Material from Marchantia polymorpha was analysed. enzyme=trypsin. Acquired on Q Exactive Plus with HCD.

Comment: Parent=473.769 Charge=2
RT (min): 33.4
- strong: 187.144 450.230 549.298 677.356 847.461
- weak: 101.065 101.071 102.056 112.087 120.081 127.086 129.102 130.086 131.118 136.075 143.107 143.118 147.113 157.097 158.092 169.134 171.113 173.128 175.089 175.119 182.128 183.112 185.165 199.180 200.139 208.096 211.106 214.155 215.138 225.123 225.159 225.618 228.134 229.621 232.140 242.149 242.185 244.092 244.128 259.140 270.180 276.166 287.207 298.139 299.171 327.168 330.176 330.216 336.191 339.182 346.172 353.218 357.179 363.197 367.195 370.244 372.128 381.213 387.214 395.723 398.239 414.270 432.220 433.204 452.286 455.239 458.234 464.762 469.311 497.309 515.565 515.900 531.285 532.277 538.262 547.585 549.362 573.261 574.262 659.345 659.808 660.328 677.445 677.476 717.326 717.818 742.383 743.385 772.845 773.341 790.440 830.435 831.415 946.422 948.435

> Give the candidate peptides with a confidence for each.
1) VGLQVSSTR	0.99

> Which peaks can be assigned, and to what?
{"101.07": "immonium Q", "112.09": "immonium R-NH3", "129.10": "a2", "143.12": "internal GL-CO", "157.10": "b2", "158.09": "y1-NH3", "171.11": "internal GL", "175.12": "y1", "200.14": "internal QV-CO", "214.16": "internal LQ-CO", "225.62": "y4(2+)", "228.13": "internal QV", "242.15": "internal LQ", "242.19": "a3", "259.14": "y2-NH3", "270.18": "b3", "276.17": "y2", "299.17": "internal GLQ", "330.18": "y6-H2O(2+)", "339.18": "y6(2+)", "346.17": "y3-NH3", "363.20": "y3", "370.24": "a4", "381.21": "b4-NH3", "387.21": "y7-NH3(2+)", "395.72": "y7(2+)", "398.24": "b4", "432.22": "y4-H2O", "433.20": "y4-NH3", "450.23": "y4", "464.76": "precursor-H2O(2+)", "469.31": "a5", "497.31": "b5", "531.29": "y5-H2O", "532.28": "y5-NH3", "549.30": "y5", "659.35": "y6-H2O", "660.33": "y6-NH3", "677.36": "y6", "790.44": "y7", "830.44": "y8-NH3", "847.46": "y8"}

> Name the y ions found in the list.
y1, y2, y3, y4, y5, y6, y7 and y8.